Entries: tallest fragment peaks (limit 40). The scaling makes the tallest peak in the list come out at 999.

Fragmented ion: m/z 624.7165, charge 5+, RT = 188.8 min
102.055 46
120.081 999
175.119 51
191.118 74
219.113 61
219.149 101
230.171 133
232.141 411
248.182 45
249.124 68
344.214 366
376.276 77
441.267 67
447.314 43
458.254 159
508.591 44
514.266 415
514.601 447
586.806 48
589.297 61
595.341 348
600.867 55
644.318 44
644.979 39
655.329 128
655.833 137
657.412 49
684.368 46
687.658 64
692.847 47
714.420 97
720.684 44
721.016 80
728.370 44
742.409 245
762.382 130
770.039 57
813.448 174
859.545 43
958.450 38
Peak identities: imm(E) (102.06); imm(F) (120.08); y1 (175.12); int FA-CO (191.12); int FA (219.11); tag ion (230.17); y2 (232.14); b1 (344.21); b2 (441.27); y8++ (458.25); y14+++ (514.27); y14+++ 13C (514.60); y11++ (586.81); y5 (589.30); b4 (595.34); y12++ (644.32); y18+++ (687.66); y19+++ (720.68); y19+++ 13C (721.02); y6-NH3 (728.37); b5 (742.41); y14-NH3++ (762.38); b6 (813.45)
Peptide call: [+229.1629]-NPPGFAFVEFEDPRDAADAVRELDGR
Certainty: very high
Monoisotopic mass: 3118.5311 Da; Error: +4.8 ppm; Explained intensity: 80%; Protein: Serine/arginine-rich splicing factor 3 (Srsf3, P84104); Location: 44-69; Protein's organism: Mus musculus; Observed mass: 3118.546 Da

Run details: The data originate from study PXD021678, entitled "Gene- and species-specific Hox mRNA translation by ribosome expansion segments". Species sampled: Mus musculus. The sample: strain: C3H/10T1/2; material: cell lysate; extract: 4xS1m aptamer RNA pulldown, RNase A eluate. The digest was prepared with trypsin. The fragmentation method was HCD, and the measurements were made on LTQ Orbitrap Elite.